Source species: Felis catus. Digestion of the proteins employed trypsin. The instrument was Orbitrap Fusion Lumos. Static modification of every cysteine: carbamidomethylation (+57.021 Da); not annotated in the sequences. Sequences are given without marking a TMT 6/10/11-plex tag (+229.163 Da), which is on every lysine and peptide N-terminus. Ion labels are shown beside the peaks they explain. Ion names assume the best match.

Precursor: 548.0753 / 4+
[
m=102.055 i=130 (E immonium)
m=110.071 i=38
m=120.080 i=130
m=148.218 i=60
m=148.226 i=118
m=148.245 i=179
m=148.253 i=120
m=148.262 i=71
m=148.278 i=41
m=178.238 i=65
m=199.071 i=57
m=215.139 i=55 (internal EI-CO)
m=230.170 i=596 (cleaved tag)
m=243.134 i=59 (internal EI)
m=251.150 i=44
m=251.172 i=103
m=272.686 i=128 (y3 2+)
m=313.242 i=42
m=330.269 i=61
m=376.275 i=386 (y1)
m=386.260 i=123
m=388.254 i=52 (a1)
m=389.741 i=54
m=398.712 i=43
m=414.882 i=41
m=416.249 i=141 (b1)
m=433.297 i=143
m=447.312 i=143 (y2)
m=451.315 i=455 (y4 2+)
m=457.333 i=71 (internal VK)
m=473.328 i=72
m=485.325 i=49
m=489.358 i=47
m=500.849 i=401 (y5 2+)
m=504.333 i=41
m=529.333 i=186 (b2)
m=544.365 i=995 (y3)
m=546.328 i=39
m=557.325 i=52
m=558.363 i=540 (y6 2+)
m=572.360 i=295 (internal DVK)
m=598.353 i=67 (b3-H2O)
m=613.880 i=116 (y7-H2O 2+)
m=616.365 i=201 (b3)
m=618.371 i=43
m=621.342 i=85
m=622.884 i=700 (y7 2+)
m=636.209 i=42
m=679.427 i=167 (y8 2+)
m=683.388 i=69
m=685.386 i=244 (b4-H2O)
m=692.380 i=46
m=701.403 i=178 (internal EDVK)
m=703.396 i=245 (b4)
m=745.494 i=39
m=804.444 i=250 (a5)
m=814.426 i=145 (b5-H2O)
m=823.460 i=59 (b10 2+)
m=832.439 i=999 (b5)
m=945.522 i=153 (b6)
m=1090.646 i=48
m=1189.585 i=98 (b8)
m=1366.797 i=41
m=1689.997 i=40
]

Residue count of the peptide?
It contains 13 residues.

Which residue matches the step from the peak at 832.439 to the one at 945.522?
It works out to 113.083, which fits leucine or isoleucine (L/I) (residue mass 113.084).

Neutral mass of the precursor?
It comes to 2188.272 Da, via (m/z − 1.00728) × 4.

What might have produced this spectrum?
1. WLSSEIEDVKPAK (prob. 0.99)

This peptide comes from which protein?
NADH dehydrogenase [ubiquinone] 1 alpha subcomplex subunit 9, mitochondrial (NDUFA9, A0ABI7ZGA4), residues 367 to 379.

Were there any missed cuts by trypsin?
No.

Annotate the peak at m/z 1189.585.
The peak at m/z 1189.585 comes from b8, that is, the first 8 residues (WLSSEIED), charge 1+.